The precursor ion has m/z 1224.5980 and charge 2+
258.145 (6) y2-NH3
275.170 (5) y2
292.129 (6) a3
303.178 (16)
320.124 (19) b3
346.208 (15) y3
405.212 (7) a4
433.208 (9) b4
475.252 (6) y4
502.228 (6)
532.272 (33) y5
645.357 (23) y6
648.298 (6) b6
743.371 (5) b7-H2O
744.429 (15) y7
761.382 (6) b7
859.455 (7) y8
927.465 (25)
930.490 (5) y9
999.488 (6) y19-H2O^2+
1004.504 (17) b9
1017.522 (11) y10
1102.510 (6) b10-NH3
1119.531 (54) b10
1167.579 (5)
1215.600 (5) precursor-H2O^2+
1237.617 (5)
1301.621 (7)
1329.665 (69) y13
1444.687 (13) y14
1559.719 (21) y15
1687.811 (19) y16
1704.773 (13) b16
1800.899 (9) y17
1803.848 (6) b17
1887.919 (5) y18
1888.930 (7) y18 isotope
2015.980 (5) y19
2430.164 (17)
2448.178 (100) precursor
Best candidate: N[Deamidated]GFIQSLKDDPSQSAN[Deamidated]VLGEAQK
P(correct): 0.85
Lower-ranked matches: none in contention
Formula: C104H166N28O40
Calculated mass: 2447.1816 Da
Explained intensity: 87%
Cleavages seen: 17 of 22
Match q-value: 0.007
From protein: Immunoglobulin G-binding protein A (spa, P38507)
Residues: 62-84
Species: Staphylococcus aureus

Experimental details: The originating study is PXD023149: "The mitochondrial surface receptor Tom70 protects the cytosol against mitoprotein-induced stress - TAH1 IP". Organism of origin: Saccharomyces cerevisiae. Experimental condition: material: cell lysate; extract: GFP-Trap immunoprecipitate. Enzyme: trypsin. MS instrument: Q Exactive HF. Multiply charged fragments may be listed at their singly charged m/z, since the data were charge-deconvoluted.